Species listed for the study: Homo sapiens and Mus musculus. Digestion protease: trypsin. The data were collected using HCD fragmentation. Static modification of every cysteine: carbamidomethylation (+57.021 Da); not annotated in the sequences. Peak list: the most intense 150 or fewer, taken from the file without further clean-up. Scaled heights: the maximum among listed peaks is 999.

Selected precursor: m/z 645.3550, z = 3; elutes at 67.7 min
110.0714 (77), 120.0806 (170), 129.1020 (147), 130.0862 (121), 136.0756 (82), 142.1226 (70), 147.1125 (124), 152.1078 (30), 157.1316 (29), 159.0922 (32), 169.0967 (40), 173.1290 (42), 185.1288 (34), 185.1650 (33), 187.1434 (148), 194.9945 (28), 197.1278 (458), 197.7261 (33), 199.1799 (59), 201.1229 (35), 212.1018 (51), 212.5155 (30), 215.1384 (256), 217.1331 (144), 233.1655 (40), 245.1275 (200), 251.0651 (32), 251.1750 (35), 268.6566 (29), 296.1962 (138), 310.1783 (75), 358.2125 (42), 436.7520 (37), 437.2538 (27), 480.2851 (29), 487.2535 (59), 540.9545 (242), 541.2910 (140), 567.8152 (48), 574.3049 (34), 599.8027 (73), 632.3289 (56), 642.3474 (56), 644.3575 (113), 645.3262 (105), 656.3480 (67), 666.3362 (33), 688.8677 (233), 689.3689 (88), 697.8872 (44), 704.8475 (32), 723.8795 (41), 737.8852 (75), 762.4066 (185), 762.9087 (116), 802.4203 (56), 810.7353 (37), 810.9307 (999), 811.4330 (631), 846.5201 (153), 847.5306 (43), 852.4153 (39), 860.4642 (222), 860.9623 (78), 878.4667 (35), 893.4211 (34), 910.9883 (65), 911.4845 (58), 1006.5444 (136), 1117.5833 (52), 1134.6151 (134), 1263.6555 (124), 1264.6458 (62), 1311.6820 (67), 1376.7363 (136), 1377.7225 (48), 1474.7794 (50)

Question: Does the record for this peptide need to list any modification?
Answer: No, none to report.

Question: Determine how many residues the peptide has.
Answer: 16 residues in total.

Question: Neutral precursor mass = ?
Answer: 1933.043 Da, found by subtracting 1.00728 from the m/z and multiplying the difference by 3.

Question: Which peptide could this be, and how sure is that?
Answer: {"ITVPFLEQCPIRGLYK": 0.99}

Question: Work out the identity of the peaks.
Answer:
147.1125	y1
310.1783	y2
480.2851	y4
846.5201	y7
1006.5444	y8
1134.6151	y9
567.8152	y9^2
1263.6555	y10
632.3289	y10^2
1376.7363	y11
688.8677	y11^2
762.4066	y12^2
810.9307	y13^2
540.9545	y13^3
860.4642	y14^2
910.9883	y15^2
215.1384	b2
129.1020	y1-H2O
130.0862	y1-NH3
1117.5833	y9-NH3
802.4203	y13-NH3^2
197.1278	b2-H2O
296.1962	b3-H2O
187.1434	a2
173.1290	int(TV-CO)
201.1229	int(TV)
217.1331	int(PF-CO)
245.1275	int(PF)
358.2125	int(PFL)
487.2535	int(PFLE)
120.0806	imm(F)
136.0756	imm(Y)
541.2910	y13^3+i
689.3689	y11^2+i
762.9087	y12^2+i
811.4330	y13^2+i
847.5306	y7+i
860.9623	y14^2+i
911.4845	y15^2+i